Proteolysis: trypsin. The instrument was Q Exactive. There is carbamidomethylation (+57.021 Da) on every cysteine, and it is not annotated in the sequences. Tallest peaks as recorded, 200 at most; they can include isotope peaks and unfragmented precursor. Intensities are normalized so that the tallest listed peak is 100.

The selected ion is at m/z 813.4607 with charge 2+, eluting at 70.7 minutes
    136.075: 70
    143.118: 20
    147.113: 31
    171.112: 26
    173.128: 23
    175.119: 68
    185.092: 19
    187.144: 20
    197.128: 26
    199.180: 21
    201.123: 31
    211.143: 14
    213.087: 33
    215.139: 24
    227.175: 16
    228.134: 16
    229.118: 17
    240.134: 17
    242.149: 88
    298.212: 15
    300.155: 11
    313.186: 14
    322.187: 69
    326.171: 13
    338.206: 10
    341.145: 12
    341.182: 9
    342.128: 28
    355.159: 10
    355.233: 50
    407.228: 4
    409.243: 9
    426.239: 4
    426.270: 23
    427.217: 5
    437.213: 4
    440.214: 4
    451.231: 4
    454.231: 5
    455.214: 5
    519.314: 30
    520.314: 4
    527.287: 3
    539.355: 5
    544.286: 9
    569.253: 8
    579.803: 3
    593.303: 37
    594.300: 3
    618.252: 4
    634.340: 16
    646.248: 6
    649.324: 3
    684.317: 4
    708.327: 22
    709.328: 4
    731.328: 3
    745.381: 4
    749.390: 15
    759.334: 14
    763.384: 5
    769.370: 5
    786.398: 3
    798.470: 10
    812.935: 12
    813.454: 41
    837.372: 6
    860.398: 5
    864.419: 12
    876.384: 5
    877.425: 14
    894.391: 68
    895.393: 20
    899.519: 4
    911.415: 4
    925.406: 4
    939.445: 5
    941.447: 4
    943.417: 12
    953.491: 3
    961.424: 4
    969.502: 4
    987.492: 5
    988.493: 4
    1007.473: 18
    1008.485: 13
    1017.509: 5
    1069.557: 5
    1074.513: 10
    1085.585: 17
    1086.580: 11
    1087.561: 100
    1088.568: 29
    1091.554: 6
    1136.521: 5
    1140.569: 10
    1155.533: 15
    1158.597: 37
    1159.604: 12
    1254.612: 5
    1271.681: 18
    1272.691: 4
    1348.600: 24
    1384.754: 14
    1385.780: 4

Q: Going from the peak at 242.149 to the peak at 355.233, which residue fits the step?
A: A gap of 113.084 fits leucine or isoleucine (L/I), residue mass 113.084.

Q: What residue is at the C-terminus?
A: Lysine (K).

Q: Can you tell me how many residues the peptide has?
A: The peptide is 15 residues long.

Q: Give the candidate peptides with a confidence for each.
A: IQLLAPLNEN[Deamidated]STIAK (secure, 99%)

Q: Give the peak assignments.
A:
147.113 y1
519.314 y5
634.340 y6
763.384 y7
877.425 y8
1087.561 y10
544.286 y10 2+
1158.597 y11
579.803 y11 2+
1271.681 y12
1384.754 y13
242.149 b2
355.233 b3
539.355 b5
201.123 y2-NH3
860.398 y8-NH3
1069.557 y10-H2O
338.206 b3-NH3
813.454 precursor 2+
298.212 int(LLA)
426.270 int(QLLA)
454.231 int(PLNE)
569.253 int(PLNEN[Deamidated])
520.314 y5 13C
1088.568 y10 13C
1159.604 y11 13C
1272.691 y12 13C

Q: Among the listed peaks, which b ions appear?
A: b2, b3 and b5.

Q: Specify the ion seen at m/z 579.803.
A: That peak, m/z 579.803, is y11 2+: the last 11 residues (APLNENSTIAK), charge 2+.

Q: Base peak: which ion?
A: m/z 1087.561 is identified as y10, representing the last 10 residues (PLNENSTIAK), charge 1+.

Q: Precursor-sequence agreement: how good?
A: The theoretical m/z is 813.4591, which gives an error of +2.0 ppm.